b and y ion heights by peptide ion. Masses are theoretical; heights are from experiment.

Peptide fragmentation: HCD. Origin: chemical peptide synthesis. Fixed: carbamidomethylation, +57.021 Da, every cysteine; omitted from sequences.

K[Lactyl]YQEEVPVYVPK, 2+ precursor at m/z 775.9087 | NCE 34
147.113 : 28 y1; 244.166 : 100 y2; 343.234 : 17 y3; 364.187 : 33 b2; 492.245 : 30 b3
506.297 : 13 y4; 621.288 : 10 b4; 702.419 : 53 y6; 750.330 : 11 b5; 801.487 : 11 y7
849.399 : 13 b6; 930.529 : 9 y8; 1045.520 : 4 b8; 1059.572 : 23 y9; 1187.631 : 25 y10
1350.694 : 7 y11

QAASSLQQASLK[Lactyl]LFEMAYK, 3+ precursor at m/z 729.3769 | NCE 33
136.074 : 66 immonium Y; 147.113 : 63 y1; 200.103 : 40 b2; 271.140 : 20 b3; 310.176 : 58 y2
358.172 : 10 b4; 381.213 : 44 y3; 445.204 : 12 b5; 512.254 : 36 y4; 558.288 : 31 b6
641.296 : 47 y5; 651.344 : 34 y10++; 686.347 : 28 b7; 788.365 : 96 y6; 901.449 : 100 y7
903.459 : 25 b16++; 972.474 : 8 b10; 1085.559 : 11 b11; 1101.565 : 65 y8; 1214.649 : 27 y9
1285.675 : 11 b12; 1301.681 : 60 y10; 1372.718 : 19 y11; 1500.777 : 12 y12

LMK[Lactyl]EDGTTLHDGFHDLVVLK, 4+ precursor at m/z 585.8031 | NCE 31
147.113 : 100 y1; 229.670 : 2 y4++; 245.132 : 41 b2; 260.197 : 50 y2; 343.203 : 1 y9+++
359.265 : 18 y3; 412.255 : 11 y7++; 424.197 : 11 b7++; 427.231 : 21 y11+++; 445.248 : 18 b3
458.334 : 12 y4; 464.926 : 3 y12+++; 474.721 : 2 b8++; 485.790 : 2 y8++; 498.609 : 3 y13+++
514.300 : 16 y9++; 571.418 : 18 y5; 571.814 : 18 y10++; 574.291 : 8 b4; 589.641 : 6 y16+++
590.598 : 6 b15+++; 628.293 : 20 b16+++; 632.655 : 5 y17+++; 640.343 : 63 y11++; 661.316 : 6 b17+++
686.445 : 28 y6; 694.338 : 10 b18+++; 696.885 : 25 y12++; 699.360 : 54 y18+++; 743.040 : 11 y19+++
747.409 : 21 y13++; 823.504 : 4 y7; 826.444 : 14 y15++; 883.957 : 23 y16++; 885.394 : 4 b15++
941.936 : 3 b16++; 948.479 : 29 y17++; 970.572 : 2 y8; 991.470 : 6 b17++; 1027.594 : 17 y9
1142.620 : 17 y10; 1279.679 : 9 y11; 1370.626 : 1 b12

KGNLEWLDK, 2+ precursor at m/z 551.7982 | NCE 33
147.113 : 79 y1; 186.124 : 11 b2; 262.140 : 91 y2; 300.167 : 8 b3; 375.224 : 31 y3
413.251 : 8 b4; 561.303 : 44 y4; 690.346 : 25 y5; 728.373 : 30 b6; 803.430 : 19 y6
841.457 : 28 b7; 917.473 : 20 y7; 956.484 : 41 b8; 974.494 : 100 y8

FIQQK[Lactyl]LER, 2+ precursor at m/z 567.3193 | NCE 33
175.119 : 19 y1; 261.160 : 10 b2; 304.162 : 14 y2; 309.184 : 2 y4++; 359.200 : 1 b5++
389.218 : 4 b3; 417.246 : 16 y3; 437.243 : 2 y6++; 493.785 : 1 y7++; 517.277 : 1 b4
617.362 : 22 y4; 717.393 : 1 b5; 745.420 : 39 y5; 873.479 : 100 y6; 986.563 : 7 y7

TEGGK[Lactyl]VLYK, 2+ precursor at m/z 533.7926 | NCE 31
147.113 : 36 y1; 231.098 : 51 b2; 288.119 : 6 b3; 310.176 : 31 y2; 322.666 : 1 b6++
345.140 : 2 b4; 361.726 : 2 y5++; 423.260 : 31 y3; 522.329 : 14 y4; 545.257 : 4 b5
722.445 : 3 y5; 757.409 : 2 b7; 779.466 : 9 y6; 836.488 : 100 y7; 965.530 : 8 y8

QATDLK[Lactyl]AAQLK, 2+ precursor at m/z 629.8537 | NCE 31
147.113 : 100 y1; 200.103 : 55 b2; 260.197 : 19 y2; 301.151 : 4 b3; 365.727 : 6 y6++
388.255 : 6 y3; 416.178 : 2 b4; 459.293 : 26 y4; 479.782 : 2 y8++; 529.262 : 9 b5
530.330 : 38 y5; 730.446 : 43 y6; 843.530 : 24 y7; 871.452 : 8 b8; 958.557 : 17 y8
999.511 : 4 b9; 1059.604 : 63 y9; 1112.595 : 4 b10